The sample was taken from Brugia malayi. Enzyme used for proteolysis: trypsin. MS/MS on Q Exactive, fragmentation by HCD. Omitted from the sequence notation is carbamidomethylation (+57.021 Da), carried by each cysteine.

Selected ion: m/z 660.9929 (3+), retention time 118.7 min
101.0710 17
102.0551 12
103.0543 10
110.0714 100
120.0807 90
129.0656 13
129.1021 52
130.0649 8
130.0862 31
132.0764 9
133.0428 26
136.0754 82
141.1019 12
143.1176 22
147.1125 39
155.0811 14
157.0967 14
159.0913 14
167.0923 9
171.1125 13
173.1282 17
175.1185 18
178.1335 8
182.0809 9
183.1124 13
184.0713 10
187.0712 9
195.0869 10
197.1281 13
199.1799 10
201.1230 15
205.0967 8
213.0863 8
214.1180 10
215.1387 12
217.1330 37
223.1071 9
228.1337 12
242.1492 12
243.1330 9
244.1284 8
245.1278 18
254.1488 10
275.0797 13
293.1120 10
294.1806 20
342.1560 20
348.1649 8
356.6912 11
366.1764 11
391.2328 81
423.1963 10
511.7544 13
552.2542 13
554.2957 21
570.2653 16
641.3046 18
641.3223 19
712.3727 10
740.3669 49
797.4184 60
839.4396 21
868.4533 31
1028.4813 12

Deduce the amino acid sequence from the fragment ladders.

For precursor m/z 660.9929 and charge 3+: neutral mass 1979.957 Da.

y series (read from the C-terminus; start 19.018, water plus a proton):
y1 147.1125: +128.0947 = K
y2 294.1806: +147.0681 = F
y3 391.2328: +97.0522 = P
y4 554.2957: +163.0629 = Y
y5 641.3223: +87.0266 = S
y ion 797.4184: +156.0961 = maybe R, or G + V; order not shown
y ion 868.4533: +71.0349 = A
y ion 1028.4813: +160.0280 = C(+57.02)
Mass difference, last y ion to MH+: 952.48 = an open gap

b ladder as read from the N-terminus, with a proton (1.007) as the base:
b2 205.0967: +204.0894 = maybe F + G; order not shown
b3 342.1560: +137.0593 = H
b5 570.2653: +228.1093 = maybe D + L/I, or E + V, or M + P; order not shown
b6 641.3046: +71.0393 = A
b7 740.3669: +99.0623 = V
b8 839.4396: +99.0727 = V

Between the cleavages of b 839.4396 and y 1028.4813, by the precursor mass: 114.05 = N

Putting the steps together: <gap 204.0894>H<gap 228.1093>AVVNCA<gap 156.0961>SYPFK. This is not a full sequence.

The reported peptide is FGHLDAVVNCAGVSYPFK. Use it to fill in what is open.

- FG: calculated 204.090, observed 204.0894
- LD: calculated 228.111, observed 228.1093
- GV: calculated 156.090, observed 156.0961
Calculated mass 1979.956 Da; observed 1979.957 Da.

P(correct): 0.99
Marked peaks: 101.0710 (int. AG-28) | 110.0714 (immonium H) | 120.0807 (immonium F) | 129.0656 (int. AG) | 129.1021 (y1-18) | 130.0862 (y1-17) | 133.0428 (immonium C(cam)) | 136.0754 (immonium Y) | 143.1176 (int. AV-28) | 147.1125 (y1) | 157.0967 (int. GV) | 167.0923 (int. GH-28) | 171.1125 (int. AV) | 187.0712 (int. DA) | 195.0869 (int. GH) | 205.0967 (b2) | 214.1180 (int. VN) | 217.1330 (int. PF-28) | 228.1337 (int. AGV) | 244.1284 (int. GVS) | 245.1278 (int. PF) | 275.0797 (int. NC) | 294.1806 (y2) | 342.1560 (b3) | 366.1764 (int. HLD) | 391.2328 (y3) | 423.1963 (int. GHLD) | 552.2542 (b5-18) | 554.2957 (y4) | 570.2653 (b5) | 641.3046 (b6) | 641.3223 (y5) | 712.3727 (a7) | 740.3669 (b7) | 797.4184 (y7) | 839.4396 (b8) | 868.4533 (y8) | 1028.4813 (y9)